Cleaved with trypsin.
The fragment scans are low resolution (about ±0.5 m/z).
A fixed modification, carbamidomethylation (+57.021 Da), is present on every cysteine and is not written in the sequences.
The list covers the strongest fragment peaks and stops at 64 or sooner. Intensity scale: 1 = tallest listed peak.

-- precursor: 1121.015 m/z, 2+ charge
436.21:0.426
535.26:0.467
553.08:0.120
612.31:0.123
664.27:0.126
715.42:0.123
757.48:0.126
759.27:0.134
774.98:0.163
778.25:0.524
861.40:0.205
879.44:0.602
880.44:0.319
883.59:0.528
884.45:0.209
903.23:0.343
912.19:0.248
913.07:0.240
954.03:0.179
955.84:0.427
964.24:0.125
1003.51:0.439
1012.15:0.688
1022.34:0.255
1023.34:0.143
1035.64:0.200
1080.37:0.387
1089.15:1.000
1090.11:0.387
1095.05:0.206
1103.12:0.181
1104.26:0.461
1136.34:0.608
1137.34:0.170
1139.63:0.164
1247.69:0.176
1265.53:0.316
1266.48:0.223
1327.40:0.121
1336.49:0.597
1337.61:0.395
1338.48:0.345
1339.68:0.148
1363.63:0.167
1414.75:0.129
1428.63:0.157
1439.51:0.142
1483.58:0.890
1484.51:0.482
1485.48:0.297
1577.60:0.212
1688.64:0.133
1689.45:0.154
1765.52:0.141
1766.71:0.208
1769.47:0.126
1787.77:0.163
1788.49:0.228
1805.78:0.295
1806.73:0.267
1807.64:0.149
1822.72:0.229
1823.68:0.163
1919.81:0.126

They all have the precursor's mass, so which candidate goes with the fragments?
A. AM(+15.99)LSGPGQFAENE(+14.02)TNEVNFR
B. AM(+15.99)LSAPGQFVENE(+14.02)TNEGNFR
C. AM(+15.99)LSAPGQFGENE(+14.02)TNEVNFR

A fits best. Matching b and y ions: 19 for A, 8 for B and 15 for C.

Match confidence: fairly confident
Peak identities: 1483.58 = y12, 1012.15 = y18²⁺, 1136.34 = y9, 879.44 = y7, 1336.49 = y11, 883.59 = y15²⁺, 778.25 = y6, 1484.51 = y12 13C, 535.26 = y4, 955.84 = y17²⁺, 436.21 = y3, 1337.61 = y11 13C, 880.44 = y7 13C, 1265.53 = y10, 1805.78 = b17, 1806.73 = b17 13C, 1022.34 = y8, 912.19 = y16²⁺, 1822.72 = y16, 1266.48 = y10 13C, 1577.60 = b15, 861.40 = y7-H2O, 1137.34 = y9 13C, 1787.77 = b17-H2O, 1823.68 = y16 13C, 1023.34 = y8 13C, 1765.52 = y15, 1688.64 = b16-H2O, 1919.81 = b18, 664.27 = y5, 612.31 = b7-H2O